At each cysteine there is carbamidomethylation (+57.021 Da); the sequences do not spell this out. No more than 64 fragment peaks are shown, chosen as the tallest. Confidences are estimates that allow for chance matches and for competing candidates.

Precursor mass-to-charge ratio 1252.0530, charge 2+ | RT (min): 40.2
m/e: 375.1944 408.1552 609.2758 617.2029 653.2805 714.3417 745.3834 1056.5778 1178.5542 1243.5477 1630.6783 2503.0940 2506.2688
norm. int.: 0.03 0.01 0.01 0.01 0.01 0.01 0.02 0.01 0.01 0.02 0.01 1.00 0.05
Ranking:
1) MSGSGATCFALCASDIEAEGLAER (0.60)
Annotated peaks: 375.1944 -> y(3); 745.3834 -> y(7); 1243.5477 -> precursor-NH3++; 2503.0940 -> precursor

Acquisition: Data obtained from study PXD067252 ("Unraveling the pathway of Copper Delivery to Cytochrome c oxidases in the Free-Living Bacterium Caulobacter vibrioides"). Sample organism: Caulobacter vibrioides NA1000. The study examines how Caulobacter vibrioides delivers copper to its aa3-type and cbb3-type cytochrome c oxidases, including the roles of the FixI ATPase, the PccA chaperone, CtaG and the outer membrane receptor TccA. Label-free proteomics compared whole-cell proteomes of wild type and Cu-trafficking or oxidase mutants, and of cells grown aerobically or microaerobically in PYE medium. The sample: strain: NA1000; material: whole cells. The proteins had been digested by trypsin. The instrument in this experiment was timsTOF Pro.